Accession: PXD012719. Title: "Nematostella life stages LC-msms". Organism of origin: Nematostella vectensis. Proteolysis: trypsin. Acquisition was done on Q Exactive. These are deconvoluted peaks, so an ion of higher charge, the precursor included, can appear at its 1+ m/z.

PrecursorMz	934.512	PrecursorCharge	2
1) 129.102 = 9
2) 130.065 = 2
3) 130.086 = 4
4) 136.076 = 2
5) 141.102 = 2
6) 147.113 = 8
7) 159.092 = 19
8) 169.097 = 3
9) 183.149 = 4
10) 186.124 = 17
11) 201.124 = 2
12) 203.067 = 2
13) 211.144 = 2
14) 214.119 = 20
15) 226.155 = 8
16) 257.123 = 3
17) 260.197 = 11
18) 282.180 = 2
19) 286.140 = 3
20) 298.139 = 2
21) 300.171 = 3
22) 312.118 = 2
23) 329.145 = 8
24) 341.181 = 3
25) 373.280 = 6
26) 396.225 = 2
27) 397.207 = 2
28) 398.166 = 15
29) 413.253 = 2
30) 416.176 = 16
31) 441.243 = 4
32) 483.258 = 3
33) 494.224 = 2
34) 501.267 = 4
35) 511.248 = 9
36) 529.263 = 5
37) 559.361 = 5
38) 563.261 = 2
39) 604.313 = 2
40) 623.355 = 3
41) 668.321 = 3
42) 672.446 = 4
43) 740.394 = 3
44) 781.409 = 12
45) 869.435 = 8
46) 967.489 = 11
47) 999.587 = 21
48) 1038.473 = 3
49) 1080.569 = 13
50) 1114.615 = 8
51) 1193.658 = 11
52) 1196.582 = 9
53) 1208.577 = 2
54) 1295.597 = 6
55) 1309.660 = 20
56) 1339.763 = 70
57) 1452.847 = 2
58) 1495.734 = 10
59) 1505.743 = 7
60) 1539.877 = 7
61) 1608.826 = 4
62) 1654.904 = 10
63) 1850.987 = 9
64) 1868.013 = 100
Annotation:
m/z 147.113: y1
m/z 260.197: y2
m/z 373.280: y3
m/z 559.361: y4
m/z 672.446: y5
m/z 999.587: y8
m/z 1114.615: y9
m/z 1339.763: y11
m/z 1452.847: y12
m/z 1539.877: y13
m/z 1654.904: y14
m/z 214.119: b2
m/z 329.145: b3
m/z 416.176: b4
m/z 529.263: b5
m/z 869.435: b8
m/z 1196.582: b11
m/z 1309.660: b12
m/z 1495.734: b13
m/z 1608.826: b14
m/z 129.102: y1-H2O
m/z 130.086: y1-NH3
m/z 312.118: b3-NH3
m/z 398.166: b4-H2O
m/z 511.248: b5-H2O
m/z 186.124: a2
m/z 501.267: a5
m/z 1868.013: precursor
m/z 183.149: int. LP-CO
m/z 201.124: int. SL
m/z 203.067: int. DS
m/z 211.144: int. LP
m/z 226.155: int. PK
m/z 300.171: int. LW
m/z 341.181: int. PKD
m/z 413.253: int. LWL
m/z 668.321: int. PKDPTE
m/z 740.394: int. PTELWL
m/z 159.092: immonium W
Match: NVDSLPKDPTELWLIK (confidence 99%)
Modified residues: none
Intensity explained: 80%
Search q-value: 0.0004
Neutral mass: 1867.009 Da
Order not fixed by the main ion series: N1-V2, P6-K7, P9-E11